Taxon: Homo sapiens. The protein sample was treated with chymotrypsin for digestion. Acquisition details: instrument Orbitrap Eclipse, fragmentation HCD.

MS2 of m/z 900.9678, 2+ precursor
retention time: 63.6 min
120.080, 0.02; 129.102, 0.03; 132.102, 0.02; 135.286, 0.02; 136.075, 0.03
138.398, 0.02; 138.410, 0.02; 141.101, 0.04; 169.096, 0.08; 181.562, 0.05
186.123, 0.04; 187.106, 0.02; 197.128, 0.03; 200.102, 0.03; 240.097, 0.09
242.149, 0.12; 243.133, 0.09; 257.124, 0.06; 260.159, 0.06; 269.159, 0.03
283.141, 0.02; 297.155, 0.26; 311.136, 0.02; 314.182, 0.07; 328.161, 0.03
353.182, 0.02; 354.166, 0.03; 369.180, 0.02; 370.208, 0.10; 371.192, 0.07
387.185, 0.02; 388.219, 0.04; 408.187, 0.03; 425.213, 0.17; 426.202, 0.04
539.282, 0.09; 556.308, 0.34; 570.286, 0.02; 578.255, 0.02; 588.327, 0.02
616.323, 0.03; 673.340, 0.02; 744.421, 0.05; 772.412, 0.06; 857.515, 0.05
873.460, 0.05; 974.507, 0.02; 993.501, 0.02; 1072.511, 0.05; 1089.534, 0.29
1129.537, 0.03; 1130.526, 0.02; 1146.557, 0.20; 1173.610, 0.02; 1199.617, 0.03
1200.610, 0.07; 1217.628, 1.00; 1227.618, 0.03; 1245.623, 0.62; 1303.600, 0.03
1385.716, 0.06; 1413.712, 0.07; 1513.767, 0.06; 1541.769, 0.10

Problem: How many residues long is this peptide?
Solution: Length: 17 residues.

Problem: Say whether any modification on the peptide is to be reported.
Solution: No.

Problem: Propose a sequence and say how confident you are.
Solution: RLSQMGVTTDGVPAQQL
Chance of being right: 0.99
Next best: none

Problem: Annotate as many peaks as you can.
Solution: 132.10 y1, 141.10 int(PA-CO), 169.10 int(PA), 197.13 int(VP), 200.10 int(AQ), 242.15 y2-H2O, 243.13 y2-NH3, 257.12 int(QQ), 260.16 y2, 297.16 int(PAQ), 328.16 int(AQQ), 370.21 y3-H2O, 371.19 y3-NH3, 388.22 y3, 425.21 int(PAQQ), 539.28 y5-NH3, 556.31 y5, 588.33 a5, 616.32 b5, 673.34 b6, 744.42 a7, 772.41 b7, 873.46 b8, 974.51 b9, 1072.51 b10-NH3, 1089.53 b10, 1129.54 b11-NH3, 1146.56 b11, 1217.63 a12, 1227.62 b12-H2O, 1245.62 b12, 1385.72 a14, 1413.71 b14, 1513.77 a15, 1541.77 b15